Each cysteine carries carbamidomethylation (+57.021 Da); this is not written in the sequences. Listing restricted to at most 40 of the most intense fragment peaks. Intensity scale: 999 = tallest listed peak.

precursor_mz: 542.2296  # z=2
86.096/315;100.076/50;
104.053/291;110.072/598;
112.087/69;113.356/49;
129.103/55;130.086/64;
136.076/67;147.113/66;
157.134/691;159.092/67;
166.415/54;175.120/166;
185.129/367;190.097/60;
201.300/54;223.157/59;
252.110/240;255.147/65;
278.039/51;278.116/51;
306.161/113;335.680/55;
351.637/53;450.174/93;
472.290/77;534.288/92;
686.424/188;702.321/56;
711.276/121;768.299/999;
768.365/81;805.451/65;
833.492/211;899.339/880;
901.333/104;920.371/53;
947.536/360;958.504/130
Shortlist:
1. ALMGCNMMR | 98%
Modifications: only the fixed ones
Share of listed intensity explained: 56%
Protein's organism: Prevotella intermedia
Neutral mass: 1082.445 Da
Stretches of unproven order: A1-L2, C5-M7
Ions assigned:
  768.299 y6
  899.339 y7
  157.134 a2
  185.129 b2
  86.096 imm(L/I)
  104.053 imm(M)
  175.120 y1
  711.276 y5
  306.161 y2
  450.174 y7(2+)
  112.087 imm(R-NH3)

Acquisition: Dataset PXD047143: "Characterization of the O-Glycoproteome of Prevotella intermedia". Material from Prevotella intermedia ATCC 25611 = DSM 20706 was analysed. Peptides were produced with trypsin as the protease. Tandem mass spectra were obtained on Orbitrap Fusion Lumos.